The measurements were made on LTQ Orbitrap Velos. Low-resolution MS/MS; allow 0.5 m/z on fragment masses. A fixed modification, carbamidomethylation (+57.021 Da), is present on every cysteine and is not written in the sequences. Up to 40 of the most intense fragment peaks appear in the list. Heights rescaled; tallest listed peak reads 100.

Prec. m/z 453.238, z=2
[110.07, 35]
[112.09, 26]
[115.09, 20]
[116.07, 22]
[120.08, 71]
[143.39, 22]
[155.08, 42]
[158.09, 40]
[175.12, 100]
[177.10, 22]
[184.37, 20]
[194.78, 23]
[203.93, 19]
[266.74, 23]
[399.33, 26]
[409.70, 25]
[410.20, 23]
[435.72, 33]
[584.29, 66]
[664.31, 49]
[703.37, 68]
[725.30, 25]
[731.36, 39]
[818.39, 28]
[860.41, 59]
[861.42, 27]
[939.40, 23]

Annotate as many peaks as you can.
175.12: y1, 399.33: y3, 664.31: y5, 731.36: b6, 110.07: Imm-H

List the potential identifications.
- KIKHS(+79.97)GR (fairly high)

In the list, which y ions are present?
y1, y3 and y5.

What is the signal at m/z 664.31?
The ion at m/z 664.31 is y5, corresponding to the last 5 residues (KHSGR), charge 1+.